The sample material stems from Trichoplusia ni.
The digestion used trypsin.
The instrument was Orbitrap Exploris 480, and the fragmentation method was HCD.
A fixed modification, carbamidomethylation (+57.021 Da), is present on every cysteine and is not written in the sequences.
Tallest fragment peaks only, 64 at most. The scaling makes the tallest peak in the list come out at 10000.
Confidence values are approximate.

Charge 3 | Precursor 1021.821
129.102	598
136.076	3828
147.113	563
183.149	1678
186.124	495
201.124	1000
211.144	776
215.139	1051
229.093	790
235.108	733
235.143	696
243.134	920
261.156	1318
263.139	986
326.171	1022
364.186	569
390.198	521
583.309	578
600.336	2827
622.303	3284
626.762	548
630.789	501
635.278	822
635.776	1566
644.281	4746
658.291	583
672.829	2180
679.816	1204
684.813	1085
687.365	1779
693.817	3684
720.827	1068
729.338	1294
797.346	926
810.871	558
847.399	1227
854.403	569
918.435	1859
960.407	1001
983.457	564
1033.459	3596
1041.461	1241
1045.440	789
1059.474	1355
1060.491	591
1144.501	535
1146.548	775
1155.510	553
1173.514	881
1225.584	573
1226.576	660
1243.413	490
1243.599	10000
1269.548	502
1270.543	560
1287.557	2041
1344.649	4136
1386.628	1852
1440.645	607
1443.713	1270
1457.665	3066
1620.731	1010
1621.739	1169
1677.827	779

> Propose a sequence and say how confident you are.
EISSQDHYVNNVAYVTPIDACSPIENK
Match probability: 0.99

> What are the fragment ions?
y1 +K 147.113
y2 +N 261.156
y3 +E 390.198
y5 +PI 600.336
y6 +S 687.365
y7 +C 847.399
y8 +A 918.435
y9 +D 1033.459
y10 +I 1146.548
y11 +P 1243.599
y11^2 622.303
y12 +T 1344.649
y12^2 672.829
y13 +V 1443.713
y15 +AY 1677.827
b2 +EI 243.134
b7 797.346
b8 +Y 960.407
b9 +V 1059.474
b10 +N 1173.514
b11 +N 1287.557
b11^2 644.281
b12 +V 1386.628
b12^2 693.817
b13 +A 1457.665
b13^2 729.338
b14 +Y 1620.731
b14^2 810.871
y1-H2O 129.102
y5-NH3 583.309
y11-H2O 1225.584
y11-NH3 1226.576
b9-H2O 1041.461
b10-H2O 1155.510
b11-H2O 1269.548
b11-NH3 1270.543
b11-H2O^2 635.278
b11-NH3^2 635.776
b12-H2O^2 684.813
b13-NH3 1440.645
b13-NH3^2 720.827
a2 215.139
int PI-CO 183.149
int IS 201.124
int PI 211.144
int NN 229.093
int AY 235.108
int YV-CO 235.143
int YV 263.139
int PID 326.171
int YVT 364.186
Y immonium 136.076
b14 M+1 1621.739

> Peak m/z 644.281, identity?
At m/z 644.281 the ion is b11^2, which denotes the first 11 residues (EISSQDHYVNN), charge 2+.

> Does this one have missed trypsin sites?
It has none.

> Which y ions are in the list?
y1, y2, y3, y5, y6, y7, y8, y9, y10, y11, y12, y13 and y15.